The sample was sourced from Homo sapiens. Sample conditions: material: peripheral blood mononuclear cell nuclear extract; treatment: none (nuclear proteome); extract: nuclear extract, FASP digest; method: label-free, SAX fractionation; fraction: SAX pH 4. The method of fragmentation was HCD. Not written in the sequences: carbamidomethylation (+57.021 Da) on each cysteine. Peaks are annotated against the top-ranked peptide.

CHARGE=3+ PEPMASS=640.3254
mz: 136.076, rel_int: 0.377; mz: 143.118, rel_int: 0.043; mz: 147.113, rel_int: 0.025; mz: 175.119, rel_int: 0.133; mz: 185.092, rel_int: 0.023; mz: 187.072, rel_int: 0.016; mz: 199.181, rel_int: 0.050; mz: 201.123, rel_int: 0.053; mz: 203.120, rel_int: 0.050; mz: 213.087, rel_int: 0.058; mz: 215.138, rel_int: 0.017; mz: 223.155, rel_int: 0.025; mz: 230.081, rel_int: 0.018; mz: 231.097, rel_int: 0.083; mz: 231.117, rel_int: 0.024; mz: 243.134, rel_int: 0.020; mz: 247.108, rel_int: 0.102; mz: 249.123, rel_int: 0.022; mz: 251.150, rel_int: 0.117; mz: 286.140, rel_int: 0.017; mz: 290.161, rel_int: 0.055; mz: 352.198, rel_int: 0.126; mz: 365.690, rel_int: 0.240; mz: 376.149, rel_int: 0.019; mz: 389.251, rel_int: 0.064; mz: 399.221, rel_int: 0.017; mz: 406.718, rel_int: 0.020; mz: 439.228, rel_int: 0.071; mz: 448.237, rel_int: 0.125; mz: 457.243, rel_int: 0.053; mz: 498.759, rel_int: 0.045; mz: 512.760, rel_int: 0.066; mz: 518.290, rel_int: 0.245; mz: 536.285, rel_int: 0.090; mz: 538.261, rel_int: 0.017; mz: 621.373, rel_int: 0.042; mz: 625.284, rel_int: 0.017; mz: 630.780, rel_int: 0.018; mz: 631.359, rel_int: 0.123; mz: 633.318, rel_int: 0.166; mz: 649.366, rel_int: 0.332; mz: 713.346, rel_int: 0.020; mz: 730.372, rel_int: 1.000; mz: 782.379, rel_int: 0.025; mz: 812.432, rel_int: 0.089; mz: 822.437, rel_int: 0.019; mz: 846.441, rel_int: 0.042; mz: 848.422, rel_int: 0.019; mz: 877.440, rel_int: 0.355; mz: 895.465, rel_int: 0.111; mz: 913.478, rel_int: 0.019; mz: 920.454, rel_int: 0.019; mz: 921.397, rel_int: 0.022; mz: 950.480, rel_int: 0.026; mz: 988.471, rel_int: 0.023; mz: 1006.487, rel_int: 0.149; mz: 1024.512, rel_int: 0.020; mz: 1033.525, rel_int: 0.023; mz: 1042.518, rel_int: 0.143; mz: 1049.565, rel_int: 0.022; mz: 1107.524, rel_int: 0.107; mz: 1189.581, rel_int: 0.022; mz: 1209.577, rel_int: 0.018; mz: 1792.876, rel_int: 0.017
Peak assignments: 136.08 [imm Y], 175.12 [y1], 185.09 [internal PS], 201.12 [internal SI], 213.09 [internal PD], 215.14 [internal LT], 223.16 [a2], 231.10 [internal TE], 251.15 [b2], 286.14 [internal TPS], 352.20 [b3], 365.69 [y6++], 389.25 [y3], 399.22 [internal LTPS], 406.72 [b7++], 439.23 [y7++], 448.24 [b8-H2O++], 457.24 [b8++], 512.76 [b9-H2O++], 518.29 [y4], 536.29 [b5], 621.37 [a6], 631.36 [b6-H2O], 633.32 [y5], 649.37 [b6], 713.35 [y6-NH3], 730.37 [y6], 812.43 [b7], 877.44 [y7], 895.47 [b8-H2O], 913.48 [b8], 988.47 [y8-H2O], 1006.49 [y8], 1024.51 [b9-H2O], 1042.52 [b9], 1107.52 [y9], 1189.58 [b10]
Sequence: HLTPSIYTEFPDETLR
Match confidence: high, 99%
Modifications: none
Molecular formula: C87H131N21O28
Matched intensity: 86%
Precursor neutral mass: 1917.954 Da